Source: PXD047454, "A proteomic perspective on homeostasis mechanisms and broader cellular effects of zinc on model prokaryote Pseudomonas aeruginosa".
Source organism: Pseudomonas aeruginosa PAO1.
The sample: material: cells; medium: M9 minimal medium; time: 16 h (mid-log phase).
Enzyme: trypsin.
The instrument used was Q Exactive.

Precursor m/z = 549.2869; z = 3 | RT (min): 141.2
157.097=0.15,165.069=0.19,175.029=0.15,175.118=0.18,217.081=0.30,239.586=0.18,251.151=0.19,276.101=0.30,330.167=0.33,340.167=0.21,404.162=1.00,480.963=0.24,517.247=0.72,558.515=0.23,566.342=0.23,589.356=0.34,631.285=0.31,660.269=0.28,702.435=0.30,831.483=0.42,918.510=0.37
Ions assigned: 589.356 -> y5, 702.435 -> y6 +I, 831.483 -> y7 +E, 918.510 -> y8 +S, 276.101 -> b2 +M(ox)Q, 404.162 -> b3 +Q, 517.247 -> b4 +L, 631.285 -> b5 +N, 217.081 -> int(SE), 330.167 -> int(SEI)
Proposed peptide: M(ox)QQLNPSEISEIIK
Assignment confidence: 99%
Mods: oxidation on M1
Precursor error: -0.2 ppm
Matched intensity: 66%
Backbone bonds with an ion: 8 of 13
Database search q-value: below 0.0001
Organism: Pseudomonas aeruginosa
Order taken from the database: M1-Q2, S10-K14